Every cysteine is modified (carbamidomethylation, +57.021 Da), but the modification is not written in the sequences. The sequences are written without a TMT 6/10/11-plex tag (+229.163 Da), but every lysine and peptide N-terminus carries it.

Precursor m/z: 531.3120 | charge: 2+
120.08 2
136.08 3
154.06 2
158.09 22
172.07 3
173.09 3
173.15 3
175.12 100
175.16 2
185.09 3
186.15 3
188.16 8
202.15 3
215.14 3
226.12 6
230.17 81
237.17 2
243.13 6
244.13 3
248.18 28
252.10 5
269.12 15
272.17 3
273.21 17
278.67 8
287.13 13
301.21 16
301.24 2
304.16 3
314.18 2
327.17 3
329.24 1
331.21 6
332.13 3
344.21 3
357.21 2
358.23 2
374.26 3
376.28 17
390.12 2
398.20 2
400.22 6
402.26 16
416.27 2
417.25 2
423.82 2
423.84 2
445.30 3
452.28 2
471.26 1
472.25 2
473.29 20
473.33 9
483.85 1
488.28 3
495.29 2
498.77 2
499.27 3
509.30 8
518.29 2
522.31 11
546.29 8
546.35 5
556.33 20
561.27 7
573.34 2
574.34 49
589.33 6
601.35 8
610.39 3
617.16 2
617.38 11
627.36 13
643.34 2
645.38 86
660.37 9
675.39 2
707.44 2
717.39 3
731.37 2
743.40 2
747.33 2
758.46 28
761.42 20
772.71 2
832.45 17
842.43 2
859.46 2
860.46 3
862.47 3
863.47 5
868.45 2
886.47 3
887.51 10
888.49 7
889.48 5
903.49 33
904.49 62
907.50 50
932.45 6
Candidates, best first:
1. ATATALER (confidence 0.99)
Calculated mass: 1060.6080 Da; Share of listed intensity explained: 59%; Cleavages seen: 7 of 7; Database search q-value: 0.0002; Protein match: Nesprin-2 (SYNE2, Q8WXH0); Residues: 5578-5585; Protein's organism: Homo sapiens; Precursor neutral mass: 1060.609 Da; Residues whose order the peaks leave open: none
Labelled peaks: 158.09 y1-NH3 | 173.09 internal TA | 175.12 y1 | 215.14 internal LE-CO | 226.12 internal ATA-H2O | 230.17 cleaved tag | 243.13 internal LE | 244.13 internal ATA | 273.21 a1 | 287.13 y2-NH3 | 301.21 b1 | 304.16 y2 | 357.21 internal ATAL | 374.26 a2 | 400.22 y3-NH3 | 402.26 b2 | 417.25 y3 | 445.30 a3 | 471.26 y4-NH3 | 473.29 b3 | 488.28 y4 | 522.31 prec-H2O 2+ | 546.35 a4 | 556.33 b4-H2O | 574.34 b4 | 589.33 y5 | 617.38 a5 | 627.36 b5-H2O | 643.34 y6-NH3 | 645.38 b5 | 660.37 y6 | 743.40 y7-H2O | 758.46 b6 | 761.42 y7 | 887.51 b7

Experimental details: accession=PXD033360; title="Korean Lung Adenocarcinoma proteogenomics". Sampled organism(s): Homo sapiens. The sample: material: lung tissue; clinical group: never-smoker lung adenocarcinoma without EGFR or ALK alteration; extract: tryptic peptides, high-pH reversed-phase fraction, global proteome; fraction: 3. The digestion used trypsin. Instrument: Q Exactive (fragmentation by HCD).